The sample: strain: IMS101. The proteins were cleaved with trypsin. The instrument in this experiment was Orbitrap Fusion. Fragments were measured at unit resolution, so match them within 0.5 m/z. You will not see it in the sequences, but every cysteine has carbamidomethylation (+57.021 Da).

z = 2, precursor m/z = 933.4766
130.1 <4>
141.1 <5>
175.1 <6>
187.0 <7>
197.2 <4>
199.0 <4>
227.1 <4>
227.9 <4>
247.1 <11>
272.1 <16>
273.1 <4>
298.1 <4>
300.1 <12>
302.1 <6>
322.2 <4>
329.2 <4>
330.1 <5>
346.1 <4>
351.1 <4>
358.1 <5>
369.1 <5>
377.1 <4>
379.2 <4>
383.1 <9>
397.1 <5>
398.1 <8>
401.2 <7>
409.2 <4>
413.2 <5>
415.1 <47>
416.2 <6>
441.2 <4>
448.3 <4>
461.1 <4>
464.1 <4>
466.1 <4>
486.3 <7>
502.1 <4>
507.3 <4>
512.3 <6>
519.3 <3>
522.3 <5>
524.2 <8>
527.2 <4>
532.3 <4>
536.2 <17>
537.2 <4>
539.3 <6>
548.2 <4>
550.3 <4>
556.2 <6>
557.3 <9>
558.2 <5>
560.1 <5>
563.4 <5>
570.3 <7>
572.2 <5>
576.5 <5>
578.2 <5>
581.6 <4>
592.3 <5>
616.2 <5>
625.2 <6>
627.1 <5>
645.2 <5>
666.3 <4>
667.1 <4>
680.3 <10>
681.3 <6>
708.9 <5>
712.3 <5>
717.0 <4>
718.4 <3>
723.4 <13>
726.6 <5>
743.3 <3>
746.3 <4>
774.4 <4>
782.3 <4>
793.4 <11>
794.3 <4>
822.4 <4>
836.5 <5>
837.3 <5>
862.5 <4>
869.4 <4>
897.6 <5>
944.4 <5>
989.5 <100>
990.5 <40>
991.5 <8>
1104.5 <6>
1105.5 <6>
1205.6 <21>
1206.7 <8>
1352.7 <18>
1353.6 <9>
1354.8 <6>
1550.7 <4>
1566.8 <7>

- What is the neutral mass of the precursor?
  1864.939 Da; that is (m/z − 1.00728) times 2.

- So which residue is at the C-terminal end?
  R (arginine).

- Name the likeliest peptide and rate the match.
  LWDVFTDPVLGVFSDR
Match confidence: 99%

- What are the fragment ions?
  y1 +R: 175.1
y3 +SD: 377.1
y4 +F: 524.2
y6 +GV: 680.3
y7 +L: 793.4
y9 +PV: 989.5
y10 +D: 1104.5
y11 +T: 1205.6
y12 +F: 1352.7
y14 +DV: 1566.8
b2 +LW: 300.1
b3 +D: 415.1
b3-H2O: 397.1
a4: 486.3
a2 or y2-H2O: 272.1
b3 M+1: 416.2
y6 M+1: 681.3
y7 M+1: 794.3
y9 M+1: 990.5
y11 M+1: 1206.7
y12 M+1: 1353.6